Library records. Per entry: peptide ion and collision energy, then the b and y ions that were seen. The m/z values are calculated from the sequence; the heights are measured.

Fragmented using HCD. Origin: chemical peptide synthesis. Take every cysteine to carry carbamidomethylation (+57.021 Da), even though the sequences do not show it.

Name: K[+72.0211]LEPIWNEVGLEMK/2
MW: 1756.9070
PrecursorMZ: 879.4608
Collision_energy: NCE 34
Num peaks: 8
147.113 999 y1
278.153 351 y2
314.207 876 b2
443.250 868 b3
577.301 340 y5
919.455 317 y8
1105.535 317 y9
1315.672 502 y11

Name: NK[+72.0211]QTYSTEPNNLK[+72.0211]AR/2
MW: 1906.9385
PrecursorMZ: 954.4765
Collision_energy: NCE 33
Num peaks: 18
175.119 179 y1
246.156 111 y2
315.166 887 b2
443.225 234 b3
446.272 153 y3
544.273 66 b4
559.356 71 y4
673.399 34 y5
675.302 45 b11^2
794.368 49 b6
884.495 999 y7
1013.537 243 y8
1114.585 266 y9
1201.617 672 y10
1349.597 64 b11
1364.680 400 y11
1465.728 456 y12
1593.787 229 y13

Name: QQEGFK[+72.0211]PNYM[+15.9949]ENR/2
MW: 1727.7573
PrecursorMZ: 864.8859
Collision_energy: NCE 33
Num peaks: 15
175.119 258 y1
257.124 106 b2
289.162 83 y2
386.167 48 b3
418.204 40 y3
501.238 48 b8^2
565.240 50 y4
590.257 35 b5
728.303 58 y5
842.346 74 y6
939.399 999 y7
1139.515 175 y8
1286.583 40 y9
1343.605 140 y10
1472.647 109 y11

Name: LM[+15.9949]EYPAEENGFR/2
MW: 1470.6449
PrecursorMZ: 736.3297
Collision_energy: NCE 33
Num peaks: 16
175.119 55 y1
261.127 255 b2
322.187 22 y2
379.209 14 y3
390.169 254 b3
460.217 40 y8^2
493.252 55 y4
541.749 14 y9^2
553.233 23 b4
622.294 62 y5
751.337 37 y6
822.374 65 y7
919.427 999 y8
1082.490 184 y9
1211.533 304 y10
1358.568 5 y11

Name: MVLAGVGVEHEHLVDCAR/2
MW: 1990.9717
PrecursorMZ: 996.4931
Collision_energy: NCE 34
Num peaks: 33
175.119 288 y1
231.116 779 b2
246.156 63 y2
344.200 315 b3
406.187 753 y3
472.259 177 b5
521.214 273 y4
568.767 106 y9^2
571.327 59 b6
620.282 277 y5
628.349 78 b7
633.288 80 y10^2
682.822 45 y11^2
711.333 349 y12^2
733.366 314 y6
760.867 120 y13^2
789.378 303 y14^2
824.897 341 y15^2
870.425 677 y7
881.439 283 y16^2
993.519 110 b10
999.468 479 y8
1122.561 100 b11
1136.527 664 y9
1259.620 66 b12
1265.569 570 y10
1364.638 146 y11
1421.659 999 y12
1520.727 123 y13
1577.749 488 y14
1586.800 84 b15
1648.786 344 y15
1761.870 95 y16

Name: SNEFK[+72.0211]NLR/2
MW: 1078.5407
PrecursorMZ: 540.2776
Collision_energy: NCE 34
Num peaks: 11
175.119 430 y1
202.082 639 b2
288.203 186 y2
301.685 26 y4^2
331.125 217 b3
375.219 32 y5^2
402.246 629 y3
602.362 985 y4
749.430 999 y5
878.473 838 y6
992.516 30 y7